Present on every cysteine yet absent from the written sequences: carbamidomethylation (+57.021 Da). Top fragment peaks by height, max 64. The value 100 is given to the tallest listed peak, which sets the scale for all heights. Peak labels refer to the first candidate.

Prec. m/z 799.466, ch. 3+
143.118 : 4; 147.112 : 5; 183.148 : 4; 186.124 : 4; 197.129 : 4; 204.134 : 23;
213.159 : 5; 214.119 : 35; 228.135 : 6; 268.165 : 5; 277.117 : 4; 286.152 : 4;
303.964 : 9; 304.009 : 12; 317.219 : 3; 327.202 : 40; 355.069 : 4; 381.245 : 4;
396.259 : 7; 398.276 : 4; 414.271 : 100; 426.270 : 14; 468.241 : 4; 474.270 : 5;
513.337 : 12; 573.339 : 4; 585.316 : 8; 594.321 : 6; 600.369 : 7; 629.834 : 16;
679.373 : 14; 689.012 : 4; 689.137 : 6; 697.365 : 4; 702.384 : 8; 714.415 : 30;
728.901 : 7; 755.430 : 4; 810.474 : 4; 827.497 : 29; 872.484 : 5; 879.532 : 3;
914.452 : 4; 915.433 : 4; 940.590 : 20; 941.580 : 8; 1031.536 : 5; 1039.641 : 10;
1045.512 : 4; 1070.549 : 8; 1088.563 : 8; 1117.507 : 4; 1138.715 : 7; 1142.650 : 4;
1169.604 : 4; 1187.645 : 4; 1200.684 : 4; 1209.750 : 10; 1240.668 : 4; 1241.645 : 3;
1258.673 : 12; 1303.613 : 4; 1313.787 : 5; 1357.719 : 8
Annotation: 414.271 [y4]; 327.202 [b3]; 214.119 [b2]; 714.415 [y7]; 827.497 [y8]; 204.134 [y2]; 940.590 [y9]; 426.270 [b4]; 1258.673 [b12]; 513.337 [y5]; 1209.750 [y12]; 1039.641 [y10]; 1357.719 [b13]; 1088.563 [b10]; 702.384 [b6]; 1070.549 [b10-H2O]; 600.369 [y6]; 1138.715 [y11]; 396.259 [y4-H2O]; 228.135 [internal NL]; 147.112 [y1]; 474.270 [internal NLVF]; 872.484 [b8]; 268.165 [internal PIG]; 213.159 [internal LV]; 277.117 [internal FE]; 573.339 [b5]; 398.276 [a4]; 186.124 [a2]; 1169.604 [b11-H2O]; 810.474 [y8-NH3]; 1240.668 [b12-H2O]; 1187.645 [b11]; 197.129 [internal VP]; 317.219 [y3]; 1241.645 [b12-NH3]
Possible identities:
* VNLVFEGIDTVAVVLLNSVPIGK (prob. 99%)
Modified residues: none
Molecular formula: C111H186N26O32
Measured neutral mass: 2395.376 Da

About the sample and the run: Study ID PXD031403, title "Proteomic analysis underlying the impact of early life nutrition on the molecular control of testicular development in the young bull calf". The origin of the sample is Bos taurus. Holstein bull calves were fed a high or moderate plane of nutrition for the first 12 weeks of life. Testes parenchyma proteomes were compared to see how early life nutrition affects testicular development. Proteolysis: trypsin. Instrument = Q Exactive; fragmentation = HCD.